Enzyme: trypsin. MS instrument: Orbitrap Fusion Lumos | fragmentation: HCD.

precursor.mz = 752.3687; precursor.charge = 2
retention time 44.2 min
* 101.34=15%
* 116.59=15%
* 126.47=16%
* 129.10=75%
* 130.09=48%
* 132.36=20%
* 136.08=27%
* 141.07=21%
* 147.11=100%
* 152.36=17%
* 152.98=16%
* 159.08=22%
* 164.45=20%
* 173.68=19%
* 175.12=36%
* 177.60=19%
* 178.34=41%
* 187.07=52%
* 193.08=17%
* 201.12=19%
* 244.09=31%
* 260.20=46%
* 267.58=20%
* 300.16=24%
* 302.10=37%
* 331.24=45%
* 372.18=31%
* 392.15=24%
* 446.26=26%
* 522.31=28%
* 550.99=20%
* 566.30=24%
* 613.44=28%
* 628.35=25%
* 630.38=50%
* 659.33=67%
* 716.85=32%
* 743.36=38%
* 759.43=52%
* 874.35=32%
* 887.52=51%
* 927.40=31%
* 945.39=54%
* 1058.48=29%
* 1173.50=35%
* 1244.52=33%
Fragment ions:
147.11,y1+ +K
260.20,y2+ +I
331.24,y3+ +A
446.26,y4+ +N[Deamidated]
630.38,y6+ +AI
759.43,y7+ +E
887.52,y8+ +K
566.30,y10++ +DE
659.33,y12++ +GE
716.85,y13++ +D
187.07,b2+ +AD
244.09,b3+ +G
874.35,b8+
945.39,b9+ +A
1058.48,b10+ +I
1173.50,b11+ +N[Deamidated]
1244.52,b12+ +A
129.10,y1-H2O+
130.09,y1-NH3+
159.08,a2+
743.36,precursor-H2O++
300.16,int(AIN[Deamidated])
302.10,int(DGE)
Proposed peptide: ADGEDEKEAIN[Deamidated]AIK (very high)
Modifications: deamidation on N11
Elemental formula: C62H102N16O27
Precursor error: +8.5 ppm
Share of listed intensity explained: 66%
Backbone bonds with an ion: 12 of 13
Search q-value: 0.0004